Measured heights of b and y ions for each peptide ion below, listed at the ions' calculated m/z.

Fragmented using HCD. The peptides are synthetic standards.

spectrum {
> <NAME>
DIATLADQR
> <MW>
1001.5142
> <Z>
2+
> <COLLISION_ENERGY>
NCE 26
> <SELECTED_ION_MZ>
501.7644
'175.119' '2' y1
'229.118' '69' b2
'300.155' '27' b3
'301.666' '4' y5 2+
'303.178' '30' y2
'352.190' '4' y6 2+
'387.709' '7' y7 2+
'401.203' '18' b4
'418.204' '15' y3
'444.251' '1' y8 2+
'489.242' '60' y4
'514.287' '3' b5
'585.324' '2' b6
'602.326' '45' y5
'700.351' '1' b7
'703.373' '58' y6
'774.410' '100' y7
'828.410' '1' b8
}

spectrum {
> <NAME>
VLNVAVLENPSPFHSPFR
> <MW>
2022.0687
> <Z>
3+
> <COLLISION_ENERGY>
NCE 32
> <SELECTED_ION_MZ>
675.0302
'175.119' '26' y1
'213.160' '53' b2
'327.203' '82' b3
'419.240' '18' y3
'444.230' '24' y7 2+
'497.308' '17' b5
'506.272' '26' y4
'536.272' '29' y9 2+
'593.294' '24' y10 2+
'643.331' '20' y5
'657.815' '23' y11 2+
'714.357' '51' y12 2+
'763.891' '36' y13 2+
'790.399' '19' y6
'799.410' '40' y14 2+
'848.944' '14' y15 2+
'887.452' '58' y7
'974.484' '13' y8
'1071.537' '100' y9
'1185.580' '25' y10
'1314.623' '20' y11
}

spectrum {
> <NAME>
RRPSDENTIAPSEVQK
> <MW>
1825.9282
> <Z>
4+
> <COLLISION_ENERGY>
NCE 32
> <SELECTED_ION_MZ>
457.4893
'147.113' '3' y1
'157.108' '1' b2 2+
'249.151' '1' b4 2+
'275.171' '5' y2
'306.664' '15' b5 2+
'313.210' '1' b2
'319.490' '3' b8 3+
'344.187' '23' y6 2+
'357.184' '2' b9 3+
'371.186' '9' b6 2+
'374.240' '6' y3
'379.706' '4' y7 2+
'428.207' '34' b7 2+
'478.731' '100' b8 2+
'503.282' '3' y4
'535.273' '21' b9 2+
'570.791' '11' b10 2+
'590.314' '13' y5
'687.367' '40' y6
'727.355' '1' b13 2+
'758.404' '19' y7
'855.407' '1' b7
'956.454' '1' b8
}

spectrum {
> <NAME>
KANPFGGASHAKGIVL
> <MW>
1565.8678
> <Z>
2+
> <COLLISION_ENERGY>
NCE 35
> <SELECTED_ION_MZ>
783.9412
'132.102' '25' y1
'200.139' '24' b2
'231.170' '16' y2
'314.182' '50' b3
'484.241' '26' b10 2+
'529.371' '30' y5
'583.807' '22' b12 2+
'612.318' '100' b13 2+
'627.354' '32' y13 2+
'668.860' '55' b14 2+
'718.394' '43' b15 2+
'967.474' '25' b10
'1009.579' '29' y11
'1038.512' '33' b11
'1253.700' '47' y13
}

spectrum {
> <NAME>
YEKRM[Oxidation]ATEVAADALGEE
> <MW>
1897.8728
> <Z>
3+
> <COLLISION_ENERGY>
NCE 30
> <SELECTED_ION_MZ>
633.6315
'148.060' '100' y1
'277.103' '9' y2
'293.113' '7' b2
'334.124' '14' y3
'447.209' '5' y4
'513.240' '3' b8 2+
'562.774' '10' b9 2+
'598.292' '20' b10 2+
'633.811' '26' b11 2+
'691.324' '71' b12 2+
'726.843' '73' b13 2+
'783.385' '14' b14 2+
'795.382' '2' b6
'811.896' '14' b15 2+
'876.417' '6' b16 2+
'1025.472' '3' b8
'1124.541' '4' b9
'1195.578' '2' b10
'1266.615' '1' b11
'1452.679' '2' b13
}

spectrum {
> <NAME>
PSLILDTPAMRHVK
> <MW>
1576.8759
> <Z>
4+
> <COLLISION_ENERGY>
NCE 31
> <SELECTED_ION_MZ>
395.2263
'147.113' '52' y1
'185.092' '32' b2
'246.181' '15' y2
'280.162' '72' y7 3+
'298.176' '89' b3
'371.213' '12' y6 2+
'411.260' '46' b4
'419.739' '100' y7 2+
'470.263' '15' y8 2+
'527.777' '17' y9 2+
'639.371' '7' b6
'670.382' '20' y5
'741.419' '39' y6
'838.472' '26' y7
}

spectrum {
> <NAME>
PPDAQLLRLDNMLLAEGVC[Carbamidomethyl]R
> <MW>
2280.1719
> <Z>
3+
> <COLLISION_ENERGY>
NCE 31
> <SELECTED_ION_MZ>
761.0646
'104.051' '4' immonium M
'175.119' '20' y1
'195.113' '7' b2
'246.123' '2' y4 2+
'310.140' '11' b3
'335.150' '5' y2
'381.177' '7' b4
'402.705' '2' y7 2+
'434.218' '3' y3
'446.256' '6' b8 2+
'491.239' '36' y4
'509.235' '6' b5
'560.311' '46' b10 2+
'617.333' '11' b11 2+
'620.282' '30' y5
'622.320' '4' b6
'682.853' '22' b12 2+
'691.319' '65' y6
'739.395' '42' b13 2+
'773.895' '9' y13 2+
'795.937' '21' b14 2+
'804.403' '55' y7
'830.437' '19' y14 2+
'831.456' '12' b15 2+
'886.979' '13' y15 2+
'895.977' '12' b16 2+
'917.487' '18' y8
'924.488' '6' b17 2+
'951.008' '13' y16 2+
'986.527' '35' y17 2+
'1044.040' '38' y18 2+
'1048.528' '9' y9
'1092.567' '100' y19 2+
'1162.571' '21' y10
}

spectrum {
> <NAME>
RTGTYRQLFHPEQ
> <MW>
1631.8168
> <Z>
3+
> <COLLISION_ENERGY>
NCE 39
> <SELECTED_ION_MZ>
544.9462
'147.076' '31' y1
'158.092' '1' b3 2+
'276.119' '9' y2
'315.178' '2' b3
'368.198' '14' b6 2+
'373.172' '34' y3
'416.225' '7' b4
'432.228' '13' b7 2+
'488.770' '23' b8 2+
'510.231' '1' y4
'562.304' '72' b9 2+
'579.289' '6' b5
'630.833' '100' b10 2+
'679.360' '1' b11 2+
'735.390' '3' b6
'743.881' '4' b12 2+
'863.448' '1' b7
'976.532' '2' b8
'1123.601' '13' b9
}

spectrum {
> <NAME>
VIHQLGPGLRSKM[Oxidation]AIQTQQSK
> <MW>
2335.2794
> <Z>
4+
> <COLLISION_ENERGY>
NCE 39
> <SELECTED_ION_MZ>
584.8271
'147.113' '63' y1
'213.160' '15' b2
'234.145' '61' y2
'350.219' '100' b3
'362.203' '43' y3
'386.896' '5' b11 3+
'478.277' '39' b4
'490.262' '22' y4
'502.285' '8' b14 3+
'536.325' '6' b10 2+
'563.642' '7' y15 3+
'579.841' '11' b11 2+
'591.310' '89' y5
'643.888' '14' b12 2+
'648.383' '15' b6
'708.716' '6' y19 3+
'719.368' '72' y6
'832.452' '15' y7
'844.959' '5' y15 2+
'873.470' '15' y16 2+
'903.489' '9' y8
'930.012' '7' y17 2+
}

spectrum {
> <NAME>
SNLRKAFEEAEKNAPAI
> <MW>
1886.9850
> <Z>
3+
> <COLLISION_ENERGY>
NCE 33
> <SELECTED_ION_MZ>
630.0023
'132.102' '78' y1
'202.082' '30' b2
'203.139' '30' y2
'300.192' '100' y3
'315.166' '4' b3
'335.703' '12' b6 2+
'371.229' '11' y4
'409.238' '17' b7 2+
'471.267' '15' b4
'473.759' '18' b8 2+
'485.272' '3' y5
'538.280' '21' b9 2+
'573.799' '21' b10 2+
'599.362' '20' b5
'613.367' '14' y6
'638.320' '27' b11 2+
'670.399' '22' b6
'702.367' '30' b12 2+
'742.409' '19' y7
'759.389' '43' b13 2+
'794.908' '94' b14 2+
'813.446' '24' y8
'817.468' '18' b7
'843.434' '10' b15 2+
'843.962' '11' y15 2+
'878.952' '42' b16 2+
'942.489' '12' y9
'946.510' '20' b8
'1075.553' '16' b9
'1146.590' '14' b10
'1275.633' '23' b11
'1403.728' '4' b12
}